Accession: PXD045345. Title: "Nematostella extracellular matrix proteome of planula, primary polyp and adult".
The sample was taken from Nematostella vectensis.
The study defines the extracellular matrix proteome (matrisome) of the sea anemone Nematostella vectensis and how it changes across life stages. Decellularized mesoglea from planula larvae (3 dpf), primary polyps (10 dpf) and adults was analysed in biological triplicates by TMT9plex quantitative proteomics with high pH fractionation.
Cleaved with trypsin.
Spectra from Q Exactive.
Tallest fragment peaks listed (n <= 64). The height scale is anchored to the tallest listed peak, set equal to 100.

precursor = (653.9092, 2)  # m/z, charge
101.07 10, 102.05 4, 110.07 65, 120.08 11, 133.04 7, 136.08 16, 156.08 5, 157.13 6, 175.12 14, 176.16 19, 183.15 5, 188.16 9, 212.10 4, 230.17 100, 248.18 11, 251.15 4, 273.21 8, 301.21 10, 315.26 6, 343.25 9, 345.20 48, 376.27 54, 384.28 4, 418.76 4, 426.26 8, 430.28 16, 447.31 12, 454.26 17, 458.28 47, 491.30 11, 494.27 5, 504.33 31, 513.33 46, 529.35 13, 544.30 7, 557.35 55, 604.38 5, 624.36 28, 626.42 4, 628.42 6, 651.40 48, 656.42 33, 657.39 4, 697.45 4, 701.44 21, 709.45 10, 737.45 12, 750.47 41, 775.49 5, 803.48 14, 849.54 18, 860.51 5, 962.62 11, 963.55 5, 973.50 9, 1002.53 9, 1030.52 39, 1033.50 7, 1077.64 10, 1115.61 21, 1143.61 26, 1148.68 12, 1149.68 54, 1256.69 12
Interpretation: (tmt)-VEVVFGAK(tmt) (toss-up); else (tmt)-VVEVFGAK(tmt) (long shot)
These differ by one swap of neighbours.
Fragment ions under the best match:
230.17,whole tag
557.35,b3
376.27,y1
651.40,y4
458.28,b2
750.47,y5
656.42,b4
504.33,y3
849.54,y6
430.28,a2
803.48,b5
529.35,a3
447.31,y2
120.08,imm(F)
628.42,a4
860.51,b6
775.49,a5
102.05,imm(E)